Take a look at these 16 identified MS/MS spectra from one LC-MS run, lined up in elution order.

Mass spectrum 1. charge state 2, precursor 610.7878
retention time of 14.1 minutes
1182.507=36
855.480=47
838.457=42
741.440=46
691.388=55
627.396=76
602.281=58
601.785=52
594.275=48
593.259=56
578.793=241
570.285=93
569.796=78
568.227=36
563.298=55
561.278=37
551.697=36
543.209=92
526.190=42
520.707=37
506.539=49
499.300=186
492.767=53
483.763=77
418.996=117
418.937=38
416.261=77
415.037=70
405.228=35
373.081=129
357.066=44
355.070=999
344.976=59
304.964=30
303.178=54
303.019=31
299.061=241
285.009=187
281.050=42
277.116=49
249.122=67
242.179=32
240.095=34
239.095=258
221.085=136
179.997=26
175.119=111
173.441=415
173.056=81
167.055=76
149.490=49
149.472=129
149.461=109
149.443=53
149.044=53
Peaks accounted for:
b2: 173.056
y1: 175.119
y2: 303.178
y3: 416.261
y4-CH4SO: 499.300
y4: 563.298
parent-H2O++: 601.785
parent-NH3++: 602.281
y5-CH4SO: 627.396
y5: 691.388
y6-CH4SO: 741.440
y7-CH4SO: 855.480
Suggested sequence: GDENNKM(ox)LQR
Confidence in the match: fairly confident
Runners-up: none found
Explained intensity: 16%; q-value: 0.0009; Organism: Clostridioides difficile

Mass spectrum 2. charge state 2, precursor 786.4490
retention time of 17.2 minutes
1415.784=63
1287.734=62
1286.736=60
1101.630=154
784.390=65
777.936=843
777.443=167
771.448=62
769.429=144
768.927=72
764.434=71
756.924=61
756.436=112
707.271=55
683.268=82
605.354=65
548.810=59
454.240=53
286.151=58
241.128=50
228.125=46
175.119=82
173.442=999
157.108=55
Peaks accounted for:
y1-H2O: 157.108
y1: 175.119
b2: 286.151
b4-NH3: 454.240
b10++: 548.810
b11++: 605.354
parent-H2O++: 777.443
parent-NH3++: 777.936
b7: 784.390
y10: 1101.630
y12: 1286.736
y12 isotope: 1287.734
y13: 1415.784
Suggested sequence: REGKPSEKAILTSR
Confidence in the match: confident
Runners-up: none found
Explained intensity: 50%; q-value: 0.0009; Organism: Clostridioides difficile

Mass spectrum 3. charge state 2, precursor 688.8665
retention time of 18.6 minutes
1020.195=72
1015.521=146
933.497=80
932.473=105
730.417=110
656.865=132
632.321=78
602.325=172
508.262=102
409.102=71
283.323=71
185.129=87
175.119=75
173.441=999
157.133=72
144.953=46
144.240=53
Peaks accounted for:
a2: 157.133
y1: 175.119
b2: 185.129
y5: 602.325
y11++: 632.321
parent-CH4SO++: 656.865
y6: 730.417
y8: 932.473
y9-CH4SO: 1015.521
Suggested sequence: IAIM(ox)SDKPQTTR
Confidence in the match: confident
Runners-up: none found
Explained intensity: 40%; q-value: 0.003; Organism: Clostridioides difficile

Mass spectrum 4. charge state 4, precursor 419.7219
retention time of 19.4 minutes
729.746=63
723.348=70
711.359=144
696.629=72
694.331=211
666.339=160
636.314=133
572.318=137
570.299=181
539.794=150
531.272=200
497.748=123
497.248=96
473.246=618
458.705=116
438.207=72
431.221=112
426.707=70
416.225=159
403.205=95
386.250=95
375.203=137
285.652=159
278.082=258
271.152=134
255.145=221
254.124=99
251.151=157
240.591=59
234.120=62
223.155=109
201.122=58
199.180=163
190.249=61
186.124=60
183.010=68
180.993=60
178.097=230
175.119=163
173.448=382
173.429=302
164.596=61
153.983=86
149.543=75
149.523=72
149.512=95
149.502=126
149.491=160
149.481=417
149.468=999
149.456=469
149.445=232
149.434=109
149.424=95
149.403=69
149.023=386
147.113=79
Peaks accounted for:
y1: 175.119
b2-NH3: 254.124
y2-NH3: 255.145
b2: 271.152
y6++: 285.652
b6-NH3++: 403.205
y4: 416.225
b7-H2O++: 431.221
y5: 473.246
b8++: 497.248
b4: 531.272
y6: 570.299
a5: 666.339
b5: 694.331
internal PYYKGN: 723.348
Suggested sequence: NRPYYKGNIPGGSPR
Confidence in the match: confident
Runners-up: none found
Explained intensity: 28%; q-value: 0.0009; Organism: Clostridioides difficile

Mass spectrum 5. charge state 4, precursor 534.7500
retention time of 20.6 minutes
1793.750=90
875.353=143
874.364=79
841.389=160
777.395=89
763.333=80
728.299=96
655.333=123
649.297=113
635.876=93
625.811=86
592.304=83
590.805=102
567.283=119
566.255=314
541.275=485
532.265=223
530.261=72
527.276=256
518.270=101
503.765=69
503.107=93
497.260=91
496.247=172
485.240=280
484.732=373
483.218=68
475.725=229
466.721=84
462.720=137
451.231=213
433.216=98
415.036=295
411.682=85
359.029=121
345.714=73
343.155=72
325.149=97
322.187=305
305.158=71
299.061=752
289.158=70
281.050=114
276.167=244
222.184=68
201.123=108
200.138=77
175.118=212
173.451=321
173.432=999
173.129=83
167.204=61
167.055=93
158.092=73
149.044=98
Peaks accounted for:
y1-NH3: 158.092
y1: 175.118
y2-NH3: 305.158
y2: 322.187
y3-H2O: 433.216
y3: 451.231
b8-H2O++: 475.725
b8++: 484.732
b9-H2O++: 532.265
b9++: 541.275
y4: 566.255
b10++: 590.805
b5-NH3: 649.297
b11++: 655.333
b6-NH3: 763.333
Suggested sequence: KHREDNTSIVENM(ox)DEFR
Confidence in the match: confident
Runners-up: none found
Explained intensity: 32%; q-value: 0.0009; Organism: Clostridioides difficile

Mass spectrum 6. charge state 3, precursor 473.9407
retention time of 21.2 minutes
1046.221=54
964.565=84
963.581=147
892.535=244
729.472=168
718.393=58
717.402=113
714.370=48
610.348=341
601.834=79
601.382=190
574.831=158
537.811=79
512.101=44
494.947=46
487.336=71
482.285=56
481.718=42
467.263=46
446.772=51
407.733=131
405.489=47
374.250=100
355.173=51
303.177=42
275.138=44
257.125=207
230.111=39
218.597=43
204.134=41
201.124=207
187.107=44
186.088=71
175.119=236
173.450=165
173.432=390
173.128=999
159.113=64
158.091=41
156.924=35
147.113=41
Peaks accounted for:
y1-NH3: 158.091
a2: 173.128
y1: 175.119
internal GQ: 186.088
b2: 201.124
internal AGQ: 257.125
y3: 374.250
y7++: 446.772
y8++: 482.285
y4: 487.336
y9-NH3++: 537.811
y10++: 574.831
y5: 601.382
y11-NH3++: 601.834
y11++: 610.348
y6: 729.472
y7: 892.535
y8: 963.581
Suggested sequence: SLAGQAYKNIAKR
Confidence in the match: confident
Runners-up: none found
Explained intensity: 67%; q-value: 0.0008; Organism: Clostridioides difficile

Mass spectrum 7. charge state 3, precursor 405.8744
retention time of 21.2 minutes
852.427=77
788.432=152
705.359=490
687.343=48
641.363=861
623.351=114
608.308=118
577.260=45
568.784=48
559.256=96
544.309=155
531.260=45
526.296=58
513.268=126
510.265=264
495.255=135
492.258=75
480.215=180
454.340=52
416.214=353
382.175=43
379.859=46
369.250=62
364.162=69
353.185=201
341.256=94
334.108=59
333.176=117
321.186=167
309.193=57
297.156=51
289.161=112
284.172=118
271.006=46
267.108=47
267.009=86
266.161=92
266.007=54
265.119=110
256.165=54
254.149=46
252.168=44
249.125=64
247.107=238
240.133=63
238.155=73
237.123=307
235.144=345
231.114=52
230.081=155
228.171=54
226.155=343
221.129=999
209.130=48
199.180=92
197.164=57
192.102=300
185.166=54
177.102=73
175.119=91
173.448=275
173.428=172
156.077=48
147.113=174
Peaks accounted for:
y1: 147.113
a2: 235.144
y6-CH4SO++: 321.186
y3: 333.176
y6++: 353.185
y4-CH4SO: 416.214
y4: 480.215
y5-CH4SO: 544.309
b5: 608.308
y6-CH4SO: 641.363
y6-H2O: 687.343
y6: 705.359
y7-CH4SO: 788.432
y7: 852.427
Suggested sequence: VYTFPKM(ox)GEK
Confidence in the match: confident
Runners-up: none found
Explained intensity: 37%; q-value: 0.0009; Organism: Clostridioides difficile

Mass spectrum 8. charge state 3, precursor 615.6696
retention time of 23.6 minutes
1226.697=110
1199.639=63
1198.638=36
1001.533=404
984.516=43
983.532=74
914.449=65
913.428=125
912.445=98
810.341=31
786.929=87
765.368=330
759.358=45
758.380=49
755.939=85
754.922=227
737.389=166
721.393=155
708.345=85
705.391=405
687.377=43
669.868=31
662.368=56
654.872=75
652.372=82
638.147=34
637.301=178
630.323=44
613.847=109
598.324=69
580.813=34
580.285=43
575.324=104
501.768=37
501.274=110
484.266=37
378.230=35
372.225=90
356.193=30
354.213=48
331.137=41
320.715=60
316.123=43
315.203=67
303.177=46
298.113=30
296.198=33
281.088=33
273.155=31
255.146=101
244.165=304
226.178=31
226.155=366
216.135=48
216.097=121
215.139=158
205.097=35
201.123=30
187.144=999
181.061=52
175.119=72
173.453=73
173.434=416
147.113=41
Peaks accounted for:
y1: 175.119
b3-H2O: 255.146
b3: 273.155
y5++: 320.715
b4-H2O: 354.213
b4: 372.225
y6++: 378.230
y10-CH4SO++: 598.324
y10++: 630.323
y12-CH4SO++: 705.391
y12++: 737.389
y13-CH4SO++: 754.922
y13++: 786.929
Suggested sequence: GSKVTIVEM(ox)EDRVIPR
Confidence in the match: fairly confident
Runners-up: none found
Explained intensity: 20%; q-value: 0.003; Organism: Clostridioides difficile

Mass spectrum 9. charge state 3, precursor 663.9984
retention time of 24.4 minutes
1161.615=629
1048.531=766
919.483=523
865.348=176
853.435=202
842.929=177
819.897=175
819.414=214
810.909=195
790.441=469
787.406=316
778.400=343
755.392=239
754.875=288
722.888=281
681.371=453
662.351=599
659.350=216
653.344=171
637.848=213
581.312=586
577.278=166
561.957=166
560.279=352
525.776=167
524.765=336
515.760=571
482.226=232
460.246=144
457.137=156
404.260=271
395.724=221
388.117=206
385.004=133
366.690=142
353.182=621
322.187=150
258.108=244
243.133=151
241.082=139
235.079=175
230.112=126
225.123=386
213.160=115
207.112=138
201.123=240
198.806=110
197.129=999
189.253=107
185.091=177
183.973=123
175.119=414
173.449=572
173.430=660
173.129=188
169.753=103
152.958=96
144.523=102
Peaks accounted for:
internal SI-CO: 173.129
y1: 175.119
a2: 197.129
internal SI: 201.123
b2-H2O: 207.112
b2: 225.123
internal QE-CO: 230.112
internal IE: 243.133
internal QE: 258.108
b3: 353.182
y6++: 395.724
y3: 404.260
y7++: 460.246
b4: 482.226
y8-H2O++: 515.760
y8++: 524.765
y9++: 581.312
y10++: 637.848
y5: 662.351
y11++: 681.371
y12-CH4SO++: 722.888
y12++: 754.875
y13-CH4SO++: 787.406
y6: 790.441
y13++: 819.414
y7: 919.483
y8: 1048.531
y9: 1161.615
Suggested sequence: (pyro)-QIQEM(ox)SIIEEKEEKTR
Confidence in the match: confident
Runners-up: none found
Explained intensity: 64%; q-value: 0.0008; Organism: Clostridioides difficile

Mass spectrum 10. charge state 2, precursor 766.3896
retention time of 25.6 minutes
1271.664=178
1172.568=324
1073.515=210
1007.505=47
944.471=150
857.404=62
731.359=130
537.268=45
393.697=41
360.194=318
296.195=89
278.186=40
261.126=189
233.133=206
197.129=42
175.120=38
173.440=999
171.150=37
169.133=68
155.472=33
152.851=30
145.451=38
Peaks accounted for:
y1: 175.120
b2-CH4SO: 197.129
a2: 233.133
b2: 261.126
b3-CH4SO: 296.195
b3: 360.194
y10++: 537.268
y7: 731.359
y9: 944.471
b9-H2O: 1007.505
y10: 1073.515
y11: 1172.568
y12: 1271.664
Suggested sequence: M(ox)LVVENVSHGFGAR
Confidence in the match: fairly confident
Runners-up: none found
Explained intensity: 59%; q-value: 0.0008; Organism: Clostridioides difficile

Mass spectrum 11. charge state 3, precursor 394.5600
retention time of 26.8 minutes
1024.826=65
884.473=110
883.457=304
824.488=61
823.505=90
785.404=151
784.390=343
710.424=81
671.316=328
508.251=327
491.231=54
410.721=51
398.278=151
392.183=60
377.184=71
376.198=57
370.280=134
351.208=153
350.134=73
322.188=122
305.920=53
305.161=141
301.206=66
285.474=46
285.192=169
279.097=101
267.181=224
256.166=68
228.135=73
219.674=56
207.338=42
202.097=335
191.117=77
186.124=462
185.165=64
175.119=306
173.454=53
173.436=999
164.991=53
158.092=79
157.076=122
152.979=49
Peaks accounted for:
y1-NH3: 158.092
y1: 175.119
internal GKV: 285.192
y2-NH3: 305.161
y2: 322.188
internal YDA: 350.134
a4: 370.280
y3-NH3: 376.198
internal IYD: 392.183
b4: 398.278
y4-NH3: 491.231
y4: 508.251
y5: 671.316
y6: 784.390
y7: 883.457
Suggested sequence: IGKVIYDAFR
Confidence in the match: confident
Runners-up: none found
Explained intensity: 41%; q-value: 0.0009; Organism: Clostridioides difficile

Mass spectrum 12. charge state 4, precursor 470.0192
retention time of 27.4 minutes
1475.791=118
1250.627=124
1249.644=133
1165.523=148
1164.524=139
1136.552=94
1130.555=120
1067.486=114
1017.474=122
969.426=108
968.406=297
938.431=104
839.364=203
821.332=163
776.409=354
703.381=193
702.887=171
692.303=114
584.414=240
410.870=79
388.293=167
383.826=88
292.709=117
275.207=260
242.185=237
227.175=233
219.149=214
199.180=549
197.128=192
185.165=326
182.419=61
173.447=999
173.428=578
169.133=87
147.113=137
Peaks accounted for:
y1: 147.113
a2: 199.180
b2: 227.175
y2: 275.207
y5++: 292.709
y3: 388.293
y5: 584.414
y12++: 702.887
y13++: 776.409
Suggested sequence: ILVFGARDYEEPVIKK
Confidence in the match: fairly confident
Runners-up: none found
Explained intensity: 30%; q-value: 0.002

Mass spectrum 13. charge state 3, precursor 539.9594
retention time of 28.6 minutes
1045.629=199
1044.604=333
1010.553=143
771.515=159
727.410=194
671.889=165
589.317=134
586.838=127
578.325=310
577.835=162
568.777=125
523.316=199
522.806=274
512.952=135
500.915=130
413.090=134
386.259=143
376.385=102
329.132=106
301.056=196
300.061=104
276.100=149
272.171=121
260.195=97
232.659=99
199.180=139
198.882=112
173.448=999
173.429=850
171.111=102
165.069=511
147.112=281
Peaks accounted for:
y1: 147.112
y2: 260.195
b2: 276.100
y6++: 386.259
y9++: 522.806
y10-H2O++: 577.835
y10-NH3++: 578.325
y10++: 586.838
y12++: 671.889
y13-NH3++: 727.410
y6: 771.515
y9: 1044.604
Suggested sequence: M(ox)QGLQGSEIRELLK
Confidence in the match: fairly confident
Runners-up: none found
Explained intensity: 34%; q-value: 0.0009; Organism: Clostridioides difficile

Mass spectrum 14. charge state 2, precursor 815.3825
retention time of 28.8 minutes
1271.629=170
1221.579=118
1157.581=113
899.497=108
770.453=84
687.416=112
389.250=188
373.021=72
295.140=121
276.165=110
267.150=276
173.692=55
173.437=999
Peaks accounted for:
a2: 267.150
y2: 276.165
b2: 295.140
y3: 389.250
y6: 687.416
y7-CH4SO: 770.453
y8-CH4SO: 899.497
y10-CH4SO: 1157.581
y10: 1221.579
Suggested sequence: FFNEEEM(ox)NAILTR
Confidence in the match: fairly confident
Runners-up: none found
Explained intensity: 49%; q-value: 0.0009; Organism: Clostridioides difficile

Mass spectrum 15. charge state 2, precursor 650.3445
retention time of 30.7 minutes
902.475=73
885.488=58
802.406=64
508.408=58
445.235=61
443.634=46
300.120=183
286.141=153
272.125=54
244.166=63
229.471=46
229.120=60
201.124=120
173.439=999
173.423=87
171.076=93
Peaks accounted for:
a2: 201.124
b2: 229.120
b3: 286.141
y4: 445.235
y7: 802.406
Suggested sequence: DLGLVELDNPSK
Confidence in the match: fairly confident
Runners-up: none found
Explained intensity: 21%; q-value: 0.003; Organism: Clostridioides difficile

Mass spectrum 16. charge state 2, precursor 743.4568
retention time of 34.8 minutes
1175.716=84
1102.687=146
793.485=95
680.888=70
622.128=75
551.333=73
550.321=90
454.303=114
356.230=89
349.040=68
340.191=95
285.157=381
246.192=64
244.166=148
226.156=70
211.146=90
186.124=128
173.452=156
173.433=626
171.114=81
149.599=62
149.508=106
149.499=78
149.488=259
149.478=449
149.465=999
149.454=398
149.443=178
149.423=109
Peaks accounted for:
b2: 171.114
y2-H2O: 226.156
y2: 244.166
b3: 285.157
y4: 454.303
y7: 793.485
y10: 1102.687
Suggested sequence: VANVPLVPEIPIPK
Confidence in the match: fairly confident
Runners-up: none found
Explained intensity: 19%; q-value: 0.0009; Organism: Clostridioides difficile

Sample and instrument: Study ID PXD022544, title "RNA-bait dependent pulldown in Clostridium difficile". Sample organism: Clostridioides difficile 630. RNA-binding proteins of Clostridium difficile strain 630 were captured from cell lysate with biotinylated bait RNAs on streptavidin beads and identified by mass spectrometry. Experimental condition: strain: 630; material: cell lysate; extract: RNA-bait pull-down eluate (streptavidin beads). Proteolysis was carried out with trypsin. Instrument and fragmentation method: Orbitrap Fusion, HCD.